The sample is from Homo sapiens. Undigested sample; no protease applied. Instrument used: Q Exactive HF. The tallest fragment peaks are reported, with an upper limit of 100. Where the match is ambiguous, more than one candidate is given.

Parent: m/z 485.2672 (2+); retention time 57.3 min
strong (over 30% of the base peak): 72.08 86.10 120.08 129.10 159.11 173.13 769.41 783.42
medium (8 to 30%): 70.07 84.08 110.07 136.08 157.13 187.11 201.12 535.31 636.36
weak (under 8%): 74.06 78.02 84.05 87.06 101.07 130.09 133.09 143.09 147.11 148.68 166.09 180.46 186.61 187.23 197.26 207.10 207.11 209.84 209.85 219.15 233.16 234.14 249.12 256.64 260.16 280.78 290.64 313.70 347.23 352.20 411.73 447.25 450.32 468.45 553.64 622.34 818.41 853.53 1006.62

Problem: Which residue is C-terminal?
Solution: That is lysine (K).

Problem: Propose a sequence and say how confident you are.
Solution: SVFTSTLSK
Confidence: 99%

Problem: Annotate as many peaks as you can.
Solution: Imm-V at 72.08 | Imm-T at 74.06 | Imm-K-NH3 at 84.08 | Imm-L/I at 86.10 | Imm-F at 120.08 | y1-H2O at 129.10 | y1-NH3 at 130.09 | y1 at 147.11 | a2 at 159.11 | internal-LS-CO at 173.13 | b2 at 187.11 | internal-LS at 201.12 | y2 at 234.14 | internal-FT at 249.12 | y3 at 347.23 | y5 at 535.31 | y6 at 636.36 | y7 at 783.42

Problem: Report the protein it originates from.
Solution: Rho GTPase-activating protein 44 (ARHGAP44, Q17R89), residues 717 to 725.

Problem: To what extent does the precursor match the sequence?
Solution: Using the theoretical m/z of 485.2662, one obtains an error of +2.0 ppm.

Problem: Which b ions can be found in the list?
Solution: b2.

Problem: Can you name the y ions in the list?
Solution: y1, y2, y3, y5, y6 and y7.